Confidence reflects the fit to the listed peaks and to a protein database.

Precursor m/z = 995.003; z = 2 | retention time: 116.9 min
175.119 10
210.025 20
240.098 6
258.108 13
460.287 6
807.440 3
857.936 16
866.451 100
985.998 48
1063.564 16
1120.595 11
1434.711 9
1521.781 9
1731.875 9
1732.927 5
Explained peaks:
* 175.119 = y1 +R
* 460.287 = y4 +TLA
* 807.440 = y7 +AFE
* 1063.564 = y9 +QQ
* 1434.711 = y12 +NEK
* 1521.781 = y13 +S
* 1731.875 = y15 +PL
* 866.451 = y15²⁺
* 258.108 = b2 +EQ
* 857.936 = y15-NH3²⁺
* 240.098 = b2-H2O
* 985.998 = precursor-H2O²⁺
Suggested sequence: EQPLSNEKQQAFETLAR
Certainty: very likely, 90%
PTMs: none | Formula: C85H137N25O30 | Theoretical neutral mass: 1987.9963 Da | Matched intensity: 87% | Backbone bonds with an ion: 7 of 16 | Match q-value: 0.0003 | From protein: Glutamate--cysteine ligase (gshA, Q88R90) | Organism: Pseudomonas putida | Observed mass: 1987.991 Da | Order not fixed by the main ion series: E1-Q2, P3-L4, N6-K8, A11-E13, T14-A16

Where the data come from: This one is from Pseudomonas putida KT2440. Recorded for this sample: strain: PaW85 (KT2440 isogenic); material: whole cells; genotype: rluA deletion; medium: M9 glucose + casamino acids; time: mid-log phase. Protein cleavage by trypsin. The instrument was LTQ Orbitrap XL.